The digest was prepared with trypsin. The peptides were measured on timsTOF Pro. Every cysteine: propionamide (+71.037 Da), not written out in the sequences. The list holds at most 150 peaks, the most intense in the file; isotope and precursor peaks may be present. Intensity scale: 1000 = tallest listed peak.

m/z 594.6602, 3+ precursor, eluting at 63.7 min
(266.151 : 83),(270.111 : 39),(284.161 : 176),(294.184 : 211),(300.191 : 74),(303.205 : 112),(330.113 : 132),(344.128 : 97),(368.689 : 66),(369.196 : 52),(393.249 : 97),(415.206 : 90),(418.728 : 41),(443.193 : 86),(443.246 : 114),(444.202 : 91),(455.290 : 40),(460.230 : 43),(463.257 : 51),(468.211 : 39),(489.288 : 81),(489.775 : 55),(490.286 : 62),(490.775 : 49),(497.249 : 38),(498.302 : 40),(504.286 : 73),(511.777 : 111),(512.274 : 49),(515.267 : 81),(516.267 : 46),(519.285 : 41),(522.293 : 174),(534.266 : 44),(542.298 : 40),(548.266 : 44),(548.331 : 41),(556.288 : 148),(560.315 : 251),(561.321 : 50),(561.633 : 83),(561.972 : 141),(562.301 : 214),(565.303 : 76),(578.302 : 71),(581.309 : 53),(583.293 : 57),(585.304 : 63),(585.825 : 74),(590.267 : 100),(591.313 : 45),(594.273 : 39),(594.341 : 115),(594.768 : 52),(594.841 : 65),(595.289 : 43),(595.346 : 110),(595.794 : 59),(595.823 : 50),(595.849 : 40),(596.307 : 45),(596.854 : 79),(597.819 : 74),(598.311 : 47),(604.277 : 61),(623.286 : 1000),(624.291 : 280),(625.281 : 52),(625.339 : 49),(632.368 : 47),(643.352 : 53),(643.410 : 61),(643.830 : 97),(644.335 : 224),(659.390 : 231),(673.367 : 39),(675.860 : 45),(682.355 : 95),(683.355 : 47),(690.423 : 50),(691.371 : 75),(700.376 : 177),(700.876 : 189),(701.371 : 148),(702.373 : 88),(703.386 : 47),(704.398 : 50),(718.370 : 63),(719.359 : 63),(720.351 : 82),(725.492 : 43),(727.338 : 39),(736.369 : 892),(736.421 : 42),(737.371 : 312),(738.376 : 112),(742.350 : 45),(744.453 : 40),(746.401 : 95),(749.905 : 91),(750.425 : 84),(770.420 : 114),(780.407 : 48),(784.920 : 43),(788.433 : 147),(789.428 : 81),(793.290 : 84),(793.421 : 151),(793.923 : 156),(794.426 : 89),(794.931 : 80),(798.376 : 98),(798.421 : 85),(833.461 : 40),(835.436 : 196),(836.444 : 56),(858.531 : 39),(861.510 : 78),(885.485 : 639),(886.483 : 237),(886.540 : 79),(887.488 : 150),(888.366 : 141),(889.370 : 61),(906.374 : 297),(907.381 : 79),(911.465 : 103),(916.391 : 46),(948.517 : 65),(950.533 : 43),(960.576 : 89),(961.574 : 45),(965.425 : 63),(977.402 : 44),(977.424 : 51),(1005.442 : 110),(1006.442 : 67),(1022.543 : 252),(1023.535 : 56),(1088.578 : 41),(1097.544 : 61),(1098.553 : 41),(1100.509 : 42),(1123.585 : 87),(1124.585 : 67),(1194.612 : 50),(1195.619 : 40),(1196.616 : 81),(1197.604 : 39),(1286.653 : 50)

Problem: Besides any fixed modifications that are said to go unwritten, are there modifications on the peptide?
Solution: No.

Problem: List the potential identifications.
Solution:
1) VPSVIYTHPEVAWVGK: 99%

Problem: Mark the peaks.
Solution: 303.205 (y3+); 489.288 (y4+); 560.315 (y5+); 659.390 (y6+); 788.433 (y7+); 885.485 (y8+); 443.246 (y8++); 1022.543 (y9+); 511.777 (y9++); 1286.653 (y11+); 643.830 (y11++); 700.376 (y12++); 749.905 (y13++); 793.421 (y14++); 561.633 (y15+++); 284.161 (b3+); 1123.585 (b10+); 562.301 (b10++); 770.420 (y7-H2O+); 691.371 (y12-H2O++); 784.920 (y14-NH3++); 266.151 (b3-H2O+); 300.191 (SVI internal); 463.257 (SVIY internal); 583.293 (PEVAW internal); 682.355 (PEVAWV internal); 512.274 (y9++ M+1); 561.321 (y5+ M+1); 561.972 (y15+++ M+1); 683.355 (PEVAWV internal M+1); 700.876 (y12++ M+1); 701.371 (y12++ M+2); 793.923 (y14++ M+1); 794.426 (y14++ M+2); 794.931 (y14++ M+3); 886.483 (y8+ M+1); 887.488 (y8+ M+2); 1124.585 (b10+ M+1)